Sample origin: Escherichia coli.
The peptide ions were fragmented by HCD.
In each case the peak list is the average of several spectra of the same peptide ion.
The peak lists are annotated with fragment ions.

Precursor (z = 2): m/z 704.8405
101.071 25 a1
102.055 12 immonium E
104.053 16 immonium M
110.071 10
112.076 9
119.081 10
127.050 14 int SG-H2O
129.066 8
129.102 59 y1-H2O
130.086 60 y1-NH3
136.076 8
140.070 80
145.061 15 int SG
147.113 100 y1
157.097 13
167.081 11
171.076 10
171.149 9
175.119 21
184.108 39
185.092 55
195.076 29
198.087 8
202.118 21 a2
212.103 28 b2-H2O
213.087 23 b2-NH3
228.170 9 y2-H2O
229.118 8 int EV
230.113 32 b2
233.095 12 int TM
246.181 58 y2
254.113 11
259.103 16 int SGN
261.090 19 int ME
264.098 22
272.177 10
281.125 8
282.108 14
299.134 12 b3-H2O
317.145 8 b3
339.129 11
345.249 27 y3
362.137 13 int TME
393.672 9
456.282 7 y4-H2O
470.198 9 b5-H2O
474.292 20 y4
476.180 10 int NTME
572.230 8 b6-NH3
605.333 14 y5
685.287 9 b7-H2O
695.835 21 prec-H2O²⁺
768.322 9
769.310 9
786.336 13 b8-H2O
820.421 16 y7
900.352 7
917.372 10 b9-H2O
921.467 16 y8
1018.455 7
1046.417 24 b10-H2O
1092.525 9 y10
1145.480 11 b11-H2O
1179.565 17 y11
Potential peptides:
1. QTSGNTNTMEVVK - secure, 99%
Elemental formula: C56H97N17O23S | Calculated mass: 1407.6664 Da | Share of listed intensity explained: 65% | Bond coverage: 9 of 12